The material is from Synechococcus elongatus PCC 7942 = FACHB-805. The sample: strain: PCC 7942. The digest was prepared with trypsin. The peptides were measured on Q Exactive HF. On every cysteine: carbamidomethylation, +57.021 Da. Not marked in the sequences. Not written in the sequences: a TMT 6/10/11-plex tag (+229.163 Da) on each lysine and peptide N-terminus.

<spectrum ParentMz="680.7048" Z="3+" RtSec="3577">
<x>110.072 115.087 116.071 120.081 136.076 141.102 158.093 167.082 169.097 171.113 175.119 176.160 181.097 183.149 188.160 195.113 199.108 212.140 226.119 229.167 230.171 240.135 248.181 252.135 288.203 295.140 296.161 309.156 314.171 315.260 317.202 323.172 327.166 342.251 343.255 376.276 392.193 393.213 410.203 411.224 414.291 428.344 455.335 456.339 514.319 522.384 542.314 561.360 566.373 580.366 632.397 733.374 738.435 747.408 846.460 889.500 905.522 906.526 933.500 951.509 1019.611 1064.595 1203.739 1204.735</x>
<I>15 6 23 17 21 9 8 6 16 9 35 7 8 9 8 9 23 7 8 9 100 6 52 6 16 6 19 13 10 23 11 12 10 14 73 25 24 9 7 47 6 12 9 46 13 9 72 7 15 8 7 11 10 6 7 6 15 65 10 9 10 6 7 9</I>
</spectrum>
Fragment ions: [(116.071, "y(1) +P"), (314.171, "y(3) +PT"), (411.224, "y(4) +P"), (317.202, "b(1) +S"), (542.314, "b(3) +PQ"), (951.509, "b(7)"), (1064.595, "b(8) +I"), (199.108, "y(2)-18"), (296.161, "y(3)-18"), (393.213, "y(4)-18"), (846.460, "b(6)-18"), (933.500, "b(7)-18"), (514.319, "a(3)"), (240.135, "PAA internal"), (309.156, "PTQ-18 internal"), (323.172, "PQP internal"), (327.166, "PTQ internal"), (410.203, "PPQS internal"), (230.171, "intact tag")]
Putative peptide: SPQPPQSIPTQPAAPPTP, 0.90
Modified residues: only the fixed ones
Calculated monoisotopic mass: 2039.0890 Da
Precursor mass error: +1.7 ppm
Matched intensity: 37%
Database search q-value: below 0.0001
Source protein: Type 2 NADH dehydrogenase (Synpcc7942_0198, Q31RT9)
Protein's organism: Synechococcus elongatus
Stretches of unproven order: P2-Q3, P4-S7, P9-A14, P16-T17
Likely also present: LIPAGTGFK, charge 2, m/z 681.43; its peaks: y(1) 376.276, b(2) 456.339, y(3) 580.366, y(5) 738.435, y(7) 906.526, y(8) 1019.611